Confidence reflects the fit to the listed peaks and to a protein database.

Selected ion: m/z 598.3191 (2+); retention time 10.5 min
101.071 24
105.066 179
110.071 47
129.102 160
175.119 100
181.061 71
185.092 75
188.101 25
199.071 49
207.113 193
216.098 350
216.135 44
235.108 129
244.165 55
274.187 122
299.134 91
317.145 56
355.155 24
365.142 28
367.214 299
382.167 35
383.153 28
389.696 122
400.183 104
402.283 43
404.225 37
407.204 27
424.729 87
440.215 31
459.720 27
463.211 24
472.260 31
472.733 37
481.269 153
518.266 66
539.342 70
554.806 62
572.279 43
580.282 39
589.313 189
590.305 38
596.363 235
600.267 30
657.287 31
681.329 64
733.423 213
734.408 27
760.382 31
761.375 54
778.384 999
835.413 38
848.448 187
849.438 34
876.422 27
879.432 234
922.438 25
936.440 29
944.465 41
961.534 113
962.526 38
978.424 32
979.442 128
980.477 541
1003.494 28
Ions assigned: y1 = 175.12; y2 = 274.19; y3 = 402.28; y4 = 539.34; y5 = 596.36; y6 = 733.42; y6++ = 367.21; y7 = 848.45; y7++ = 424.73; y8 = 961.53; y8++ = 481.27; y9++ = 554.81; b2 = 235.11; b4 = 463.21; b8 = 922.44; y8-H2O++ = 472.26; a2 = 207.11; prec-H2O++ = 589.31; immonium H = 110.07
Assignment: SFLDHGHKVR
Reliability: 0.99
Alternative assignments: none close
Modified residues: none; Elemental formula: C53H82N18O14; Bonds covered: 9 of 9; Termini: one end was not made by the enzyme

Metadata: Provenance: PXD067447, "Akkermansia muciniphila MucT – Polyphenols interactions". The material is from Akkermansia muciniphila ATCC BAA-835. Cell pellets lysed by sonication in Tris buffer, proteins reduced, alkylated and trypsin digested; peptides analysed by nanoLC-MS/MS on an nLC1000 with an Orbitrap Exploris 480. The sample: strain: MucT (ATCC BAA-835); material: cells; medium: basal medium; treatment: vehicle control; time: 21 h. For digestion, trypsin was used. Setup: Orbitrap Exploris 480, HCD.